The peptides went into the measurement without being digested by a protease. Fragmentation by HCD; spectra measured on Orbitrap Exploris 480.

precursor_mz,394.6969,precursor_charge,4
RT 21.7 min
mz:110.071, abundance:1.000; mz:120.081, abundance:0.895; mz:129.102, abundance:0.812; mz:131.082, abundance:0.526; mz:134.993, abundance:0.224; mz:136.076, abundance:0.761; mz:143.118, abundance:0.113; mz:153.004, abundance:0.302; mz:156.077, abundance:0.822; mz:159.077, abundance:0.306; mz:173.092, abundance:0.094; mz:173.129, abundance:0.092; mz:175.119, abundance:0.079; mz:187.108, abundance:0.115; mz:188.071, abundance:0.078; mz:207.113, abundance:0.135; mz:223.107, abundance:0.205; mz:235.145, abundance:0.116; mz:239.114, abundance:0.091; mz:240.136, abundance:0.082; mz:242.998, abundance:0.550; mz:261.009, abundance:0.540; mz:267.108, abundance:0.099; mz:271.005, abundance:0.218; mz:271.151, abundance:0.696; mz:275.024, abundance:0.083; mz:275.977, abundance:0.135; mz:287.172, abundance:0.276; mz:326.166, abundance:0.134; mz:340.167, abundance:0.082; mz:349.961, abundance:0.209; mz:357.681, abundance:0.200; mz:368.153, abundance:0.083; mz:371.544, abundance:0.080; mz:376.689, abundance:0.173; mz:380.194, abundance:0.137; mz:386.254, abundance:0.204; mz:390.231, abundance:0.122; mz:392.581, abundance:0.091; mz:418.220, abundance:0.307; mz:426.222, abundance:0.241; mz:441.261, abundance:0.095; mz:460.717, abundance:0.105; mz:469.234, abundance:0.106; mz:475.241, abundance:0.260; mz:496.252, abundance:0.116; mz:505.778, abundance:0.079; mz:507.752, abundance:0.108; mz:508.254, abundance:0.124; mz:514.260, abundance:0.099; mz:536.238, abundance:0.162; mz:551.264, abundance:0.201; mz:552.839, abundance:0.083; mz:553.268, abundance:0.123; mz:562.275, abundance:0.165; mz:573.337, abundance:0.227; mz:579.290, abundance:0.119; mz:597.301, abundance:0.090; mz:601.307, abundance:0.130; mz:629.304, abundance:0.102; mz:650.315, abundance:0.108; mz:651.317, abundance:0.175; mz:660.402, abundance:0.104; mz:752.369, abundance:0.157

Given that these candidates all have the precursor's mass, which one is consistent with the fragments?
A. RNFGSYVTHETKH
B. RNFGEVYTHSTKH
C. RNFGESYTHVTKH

Pick A, RNFGSYVTHETKH.

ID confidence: 99%
Peak annotations:
ion	m/z
immonium H	110.07
immonium F	120.08
immonium Y	136.08
y1	156.08
int(TH)	239.11
int(HE)	267.11
b2	271.15
y5++	326.17
y6++	376.69
a3	390.23
b3	418.22
y7++	426.22
b4	475.24
y4-H2O	496.25
y8++	507.75
y8++ iso1	508.25
y4	514.26
y9++	551.26
b5	562.28
y5	651.32
y6	752.37